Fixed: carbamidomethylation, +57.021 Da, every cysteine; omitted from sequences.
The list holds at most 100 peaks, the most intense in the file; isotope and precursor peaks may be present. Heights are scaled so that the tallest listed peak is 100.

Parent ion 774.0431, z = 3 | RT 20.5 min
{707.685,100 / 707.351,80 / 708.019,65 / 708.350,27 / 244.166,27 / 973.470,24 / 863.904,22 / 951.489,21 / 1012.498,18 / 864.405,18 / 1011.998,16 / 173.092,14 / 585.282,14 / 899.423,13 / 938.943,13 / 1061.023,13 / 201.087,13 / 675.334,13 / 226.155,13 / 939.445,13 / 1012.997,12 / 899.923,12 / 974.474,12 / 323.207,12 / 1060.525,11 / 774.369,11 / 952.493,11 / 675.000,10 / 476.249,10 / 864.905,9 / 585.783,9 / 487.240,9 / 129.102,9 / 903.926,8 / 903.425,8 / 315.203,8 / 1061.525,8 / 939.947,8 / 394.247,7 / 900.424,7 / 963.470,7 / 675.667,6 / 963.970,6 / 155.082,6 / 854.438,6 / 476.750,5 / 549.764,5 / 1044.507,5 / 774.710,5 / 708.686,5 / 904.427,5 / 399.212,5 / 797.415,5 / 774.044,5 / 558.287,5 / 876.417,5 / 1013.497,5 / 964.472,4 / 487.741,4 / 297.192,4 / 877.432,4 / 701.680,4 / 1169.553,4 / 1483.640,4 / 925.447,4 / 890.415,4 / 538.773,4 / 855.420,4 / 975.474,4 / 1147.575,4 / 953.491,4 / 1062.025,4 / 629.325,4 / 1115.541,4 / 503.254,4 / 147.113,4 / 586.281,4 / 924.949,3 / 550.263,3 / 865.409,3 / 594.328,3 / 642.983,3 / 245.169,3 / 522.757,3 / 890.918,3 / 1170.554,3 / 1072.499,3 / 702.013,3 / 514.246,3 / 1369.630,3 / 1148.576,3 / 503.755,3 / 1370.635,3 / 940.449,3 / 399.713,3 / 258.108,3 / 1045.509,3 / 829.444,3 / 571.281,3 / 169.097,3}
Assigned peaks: -
Likeliest peptide: no peptide assigned

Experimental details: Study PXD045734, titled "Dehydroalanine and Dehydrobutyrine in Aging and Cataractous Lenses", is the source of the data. Sample organism: Homo sapiens. Sample details: material: lens fiber cells; extract: urea-insoluble fraction. Protein cleavage by trypsin. Spectra were acquired by HCD fragmentation; the instrument was Q Exactive.